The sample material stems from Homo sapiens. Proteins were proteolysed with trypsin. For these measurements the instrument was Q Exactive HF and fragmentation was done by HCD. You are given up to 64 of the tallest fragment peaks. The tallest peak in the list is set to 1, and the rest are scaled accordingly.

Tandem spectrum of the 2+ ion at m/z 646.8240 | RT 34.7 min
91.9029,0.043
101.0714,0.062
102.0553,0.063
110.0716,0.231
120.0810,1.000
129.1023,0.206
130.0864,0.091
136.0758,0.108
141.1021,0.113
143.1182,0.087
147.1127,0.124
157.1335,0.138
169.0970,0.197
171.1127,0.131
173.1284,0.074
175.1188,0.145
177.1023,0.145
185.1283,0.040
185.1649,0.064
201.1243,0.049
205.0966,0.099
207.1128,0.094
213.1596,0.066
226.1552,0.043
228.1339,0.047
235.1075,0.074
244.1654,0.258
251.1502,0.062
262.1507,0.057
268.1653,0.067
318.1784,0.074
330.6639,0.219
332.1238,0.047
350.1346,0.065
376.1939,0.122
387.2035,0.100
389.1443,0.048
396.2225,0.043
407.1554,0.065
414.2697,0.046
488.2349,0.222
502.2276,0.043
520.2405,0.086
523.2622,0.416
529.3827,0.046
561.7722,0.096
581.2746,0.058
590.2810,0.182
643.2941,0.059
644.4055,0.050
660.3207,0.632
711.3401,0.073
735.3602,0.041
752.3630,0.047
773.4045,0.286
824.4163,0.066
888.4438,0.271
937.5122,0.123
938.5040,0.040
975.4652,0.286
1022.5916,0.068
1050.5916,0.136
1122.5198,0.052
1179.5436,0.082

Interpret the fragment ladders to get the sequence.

The 2+ precursor at m/z 646.8240 corresponds to a neutral mass of 1291.633 Da.

y ions read from the C-terminal end; the starting point is water plus a proton (19.018):
y1 175.1188: +156.1010 = R
y2 262.1507: +87.0319 = S
y3 376.1939: +114.0432 = N
y4 523.2622: +147.0683 = F
y5 660.3207: +137.0585 = H
y6 773.4045: +113.0838 = L/I
y8 975.4652: +202.0607 = possibly A + M, or D + S (order not shown)
y10 1179.5436: +204.0784 = possibly F + G (order not shown)
From the last y ion up to MH+: 113.10 = L/I

b series, read from the N-terminus, starting from a proton (1.007):
b2 171.1127: +170.1054 = possibly A + V, or G + L/I (order not shown)
b3 318.1784: +147.0657 = F
b5 520.2405: +202.0621 = possibly A + M, or D + S (order not shown)

Between the cleavages of b 171.1127 and y 1179.5436, by the precursor mass: 57.01 = G

Result: LGF<gap 202.0621>LHFNSR, incomplete where a mass is shown. Mass does not tell L from I, so L stands for either.

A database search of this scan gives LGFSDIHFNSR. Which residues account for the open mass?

SD accounts for the 202.0621 gap (calc. 202.059).
Whole peptide: calculated 1291.631 Da, measured 1291.633.

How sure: very strong
Explained peaks: imm H = 110.0716, imm F = 120.0810, a2 = 143.1182, b2 = 171.1127, y1 = 175.1188, int(GF-CO) = 177.1023, int(GF) = 205.0966, int(FS-CO) = 207.1128, int(FS) = 235.1075, int(IH) = 251.1502, y2 = 262.1507, b3 = 318.1784, y5^2+ = 330.6639, int(FSD-H2O) = 332.1238, int(FSD) = 350.1346, y3 = 376.1939, y6^2+ = 387.2035, int(GFSD) = 407.1554, y8^2+ = 488.2349, b5-H2O = 502.2276, b5 = 520.2405, y4 = 523.2622, y9^2+ = 561.7722, y10-H2O^2+ = 581.2746, y10^2+ = 590.2810, y5-NH3 = 643.2941, y5 = 660.3207, y6 = 773.4045, y8 = 975.4652, y10 = 1179.5436